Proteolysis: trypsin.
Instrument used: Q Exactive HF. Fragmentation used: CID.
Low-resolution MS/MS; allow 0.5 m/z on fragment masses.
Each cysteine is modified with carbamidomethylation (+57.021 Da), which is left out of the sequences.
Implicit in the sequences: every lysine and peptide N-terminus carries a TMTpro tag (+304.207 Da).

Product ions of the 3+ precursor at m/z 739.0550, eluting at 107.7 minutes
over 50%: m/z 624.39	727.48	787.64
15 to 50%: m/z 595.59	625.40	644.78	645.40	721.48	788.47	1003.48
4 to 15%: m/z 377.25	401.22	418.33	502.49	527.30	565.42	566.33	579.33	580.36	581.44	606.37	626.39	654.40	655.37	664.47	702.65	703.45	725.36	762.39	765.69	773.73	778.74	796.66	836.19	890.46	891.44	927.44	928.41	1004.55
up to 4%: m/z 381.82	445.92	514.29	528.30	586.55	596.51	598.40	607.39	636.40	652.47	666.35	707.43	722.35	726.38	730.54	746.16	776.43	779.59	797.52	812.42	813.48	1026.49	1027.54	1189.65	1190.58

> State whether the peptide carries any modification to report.
Modifications to report: none.

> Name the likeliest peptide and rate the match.
#1 TCPVQLWVDSTPPPGTR, probability 0.99

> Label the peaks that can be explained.
y5 527.30, y6 +P 624.39, y7 +T 725.36, y8 +S 812.42, y9 +D 927.44, y10 +V 1026.49, y13 2+ +QLW 727.48, b4 762.39, b5 +Q 890.46, b6 +L 1003.48, b6 2+ 502.49, b7 +W 1189.65, b7 2+ 595.59, b8 2+ +V 644.78, b9 2+ +D 702.65, b11 2+ +ST 796.66, y6-H2O 606.37, y7-H2O 707.43, y12-H2O 2+ 654.40, b11-H2O 2+ 787.64, y6 M+1 625.40, y7 M+1 726.38, y8 M+1 813.48, b5 M+1 891.44, y9 M+1 928.41, b6 M+1 1004.55, y10 M+1 1027.54, b7 M+1 1190.58

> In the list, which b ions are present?
b4, b5, b6, b7, b8, b9 and b11.